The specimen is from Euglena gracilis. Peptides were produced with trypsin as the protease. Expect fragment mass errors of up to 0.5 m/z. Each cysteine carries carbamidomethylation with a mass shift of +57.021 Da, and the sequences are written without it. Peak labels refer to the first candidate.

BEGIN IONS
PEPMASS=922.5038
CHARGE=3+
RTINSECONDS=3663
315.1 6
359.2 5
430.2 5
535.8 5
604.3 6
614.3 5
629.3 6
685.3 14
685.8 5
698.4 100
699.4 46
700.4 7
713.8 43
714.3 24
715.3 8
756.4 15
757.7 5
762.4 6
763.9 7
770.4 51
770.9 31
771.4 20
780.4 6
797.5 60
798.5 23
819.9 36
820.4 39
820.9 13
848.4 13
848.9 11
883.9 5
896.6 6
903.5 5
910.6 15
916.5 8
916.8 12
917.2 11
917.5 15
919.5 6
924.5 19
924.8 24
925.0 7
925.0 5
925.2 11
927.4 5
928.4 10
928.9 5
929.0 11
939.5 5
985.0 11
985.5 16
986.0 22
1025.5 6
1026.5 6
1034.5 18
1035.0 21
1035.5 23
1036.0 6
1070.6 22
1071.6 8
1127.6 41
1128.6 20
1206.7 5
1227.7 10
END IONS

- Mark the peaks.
  359.2 -> y3 | 698.4 -> y6 | 797.5 -> y7 | 910.6 -> y8 | 1070.6 -> y9 | 535.8 -> y9 2+ | 1127.6 -> y10 | 315.1 -> b3 | 685.3 -> b12 2+ | 713.8 -> b13 2+ | 770.4 -> b14 2+ | 820.4 -> b15 2+ | 848.4 -> b16 2+ | 929.0 -> b17 2+ | 985.5 -> b18 2+ | 1035.0 -> b19 2+ | 919.5 -> b17-H2O 2+ | 1025.5 -> b19-H2O 2+ | 916.8 -> precursor-H2O 3+ | 699.4 -> y6 isotope | 798.5 -> y7 isotope | 1071.6 -> y9 isotope | 1128.6 -> y10 isotope

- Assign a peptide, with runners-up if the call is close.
  QGEIINGRWAMLGIVGCIVPELLAR
Confidence: 99%
Next best: none

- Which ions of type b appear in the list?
  b3, b12, b13, b14, b15, b16, b17, b18 and b19.